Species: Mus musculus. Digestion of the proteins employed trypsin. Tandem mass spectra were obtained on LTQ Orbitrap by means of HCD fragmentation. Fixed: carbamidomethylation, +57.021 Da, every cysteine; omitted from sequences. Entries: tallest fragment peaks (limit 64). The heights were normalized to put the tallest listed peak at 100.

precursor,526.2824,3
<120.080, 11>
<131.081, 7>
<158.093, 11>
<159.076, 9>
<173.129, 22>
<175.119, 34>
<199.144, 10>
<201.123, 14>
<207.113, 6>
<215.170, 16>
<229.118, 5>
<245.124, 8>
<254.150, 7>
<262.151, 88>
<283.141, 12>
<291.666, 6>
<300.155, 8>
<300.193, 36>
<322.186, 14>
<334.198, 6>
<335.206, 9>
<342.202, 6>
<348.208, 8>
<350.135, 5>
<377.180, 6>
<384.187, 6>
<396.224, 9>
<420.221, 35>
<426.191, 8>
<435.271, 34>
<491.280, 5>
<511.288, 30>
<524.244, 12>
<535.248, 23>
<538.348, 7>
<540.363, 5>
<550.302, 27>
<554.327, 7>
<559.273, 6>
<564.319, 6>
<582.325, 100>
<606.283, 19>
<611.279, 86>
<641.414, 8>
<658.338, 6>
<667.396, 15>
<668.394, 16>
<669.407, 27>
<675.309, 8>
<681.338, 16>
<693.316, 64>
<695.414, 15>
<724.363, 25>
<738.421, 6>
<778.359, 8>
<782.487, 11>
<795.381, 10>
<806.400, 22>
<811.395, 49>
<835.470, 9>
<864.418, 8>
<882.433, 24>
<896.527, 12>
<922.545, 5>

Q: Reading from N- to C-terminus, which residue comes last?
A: It is arginine (R).

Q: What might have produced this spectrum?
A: [Dimethyl]-VATPGGALASISFDSR
ID confidence: very likely

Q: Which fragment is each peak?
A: 582.325 (b7), 262.151 (y2), 611.279 (y5), 811.395 (y7), 300.193 (b3), 175.119 (y1), 511.288 (b6), 724.363 (y6), 882.433 (y8), 173.129 (internal SI-CO), 681.338 (y14-NH3++), 695.414 (b8), 201.123 (internal SI), 524.244 (y4), 283.141 (internal PGGA), 158.093 (y1-NH3), 120.080 (imm. F), 199.144 (b2), 159.076 (internal AS), 396.224 (internal PGGAL), 835.470 (b10-H2O), 864.418 (y8-H2O), 245.124 (y2-NH3), 554.327 (a7), 131.081 (internal AS-CO), 564.319 (b7-H2O), 377.180 (y3), 350.135 (internal SFD)